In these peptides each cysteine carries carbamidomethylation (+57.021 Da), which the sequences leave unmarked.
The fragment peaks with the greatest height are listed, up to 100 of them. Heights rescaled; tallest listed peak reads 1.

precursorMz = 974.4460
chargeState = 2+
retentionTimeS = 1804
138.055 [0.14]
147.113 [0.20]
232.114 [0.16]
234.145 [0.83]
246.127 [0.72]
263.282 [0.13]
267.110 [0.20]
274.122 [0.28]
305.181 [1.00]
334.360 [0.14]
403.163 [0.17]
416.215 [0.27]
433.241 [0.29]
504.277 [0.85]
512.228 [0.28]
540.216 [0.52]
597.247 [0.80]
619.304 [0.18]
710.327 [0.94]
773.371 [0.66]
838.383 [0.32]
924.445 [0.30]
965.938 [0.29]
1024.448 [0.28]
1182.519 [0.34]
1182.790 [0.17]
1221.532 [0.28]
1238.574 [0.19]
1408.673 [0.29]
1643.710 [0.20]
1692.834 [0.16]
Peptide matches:
1. CLEHGIQADGTFDAQASK (confidence 99%)
Modifications: only the fixed ones | Molecular formula: C81H126N24O30S | Calculated mass: 1946.8792 Da | Protein match: Tubulin alpha-8 chain (TUBA8, Q9NY65) | Taxon: Homo sapiens | Stretches of unproven order: C1-L2, A8-D9, G10-T11
Assignments:
305.18: y3
710.33: b6
504.28: y5
234.15: y2
597.25: b5
246.13: a2
773.37: y15^2
540.22: b4
1182.52: b11
838.38: b7
924.45: y9
1408.67: y14
433.24: y4
965.94: precursor-17^2
1221.53: y12-17
1024.45: b9
274.12: b2
512.23: a4
416.22: y4-17
267.11: internal EH
147.11: y1
1643.71: b15
1238.57: y12
619.30: y6
403.16: b3

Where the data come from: The sample was sourced from Homo sapiens. Conditions of this sample: clinical group: rheumatoid arthritis; material: CD56+ NK cells; treatment: tocilizumab; time: 4 months; method: LC-MS/MS Q Exactive. For these spectra the fragmentation method was HCD.